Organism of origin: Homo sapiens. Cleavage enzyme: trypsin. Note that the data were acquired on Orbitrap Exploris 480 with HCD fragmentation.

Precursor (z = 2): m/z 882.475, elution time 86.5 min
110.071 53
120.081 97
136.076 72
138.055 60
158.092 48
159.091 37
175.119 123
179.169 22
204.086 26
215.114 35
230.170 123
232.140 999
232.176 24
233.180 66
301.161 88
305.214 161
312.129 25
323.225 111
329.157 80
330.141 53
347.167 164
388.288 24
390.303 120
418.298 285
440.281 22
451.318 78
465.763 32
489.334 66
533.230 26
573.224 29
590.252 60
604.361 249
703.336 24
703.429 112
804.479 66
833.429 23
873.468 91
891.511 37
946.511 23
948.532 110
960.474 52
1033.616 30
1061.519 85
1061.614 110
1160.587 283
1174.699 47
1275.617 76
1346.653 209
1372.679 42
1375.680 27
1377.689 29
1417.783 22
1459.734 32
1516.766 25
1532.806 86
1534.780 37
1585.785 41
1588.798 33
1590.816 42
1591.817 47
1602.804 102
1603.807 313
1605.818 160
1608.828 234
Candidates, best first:
- (tmtpro)-IADVTSGLIGGEDGR [0.99]
Molecular formula: C68[13C]7H127N19[15N]2O27
Calculated mass: 1762.9386 Da
Intensity explained: 64%
Source protein: Phosphatidylinositol-glycan-specific phospholipase D (GPLD1, P80108)
Protein's organism: Homo sapiens
Peak annotations: 158.092 -> y1-NH3, 175.119 -> y1, 215.114 -> y2-NH3, 232.140 -> y2, 305.214 -> intact tag, 329.157 -> y3-H2O, 330.141 -> y3-NH3, 347.167 -> y3, 390.303 -> a1, 418.298 -> b1, 489.334 -> b2, 533.230 -> y5, 573.224 -> y6-NH3, 590.252 -> y6, 604.361 -> b3, 703.336 -> y7, 703.429 -> b4, 804.479 -> b5, 873.468 -> precursor-H2O++, 891.511 -> b6, 948.532 -> b7, 960.474 -> y10, 1033.616 -> a8, 1061.519 -> y11, 1061.614 -> b8, 1160.587 -> y12, 1174.699 -> b9, 1275.617 -> y13, 1346.653 -> y14, 1417.783 -> b12, 1532.806 -> b13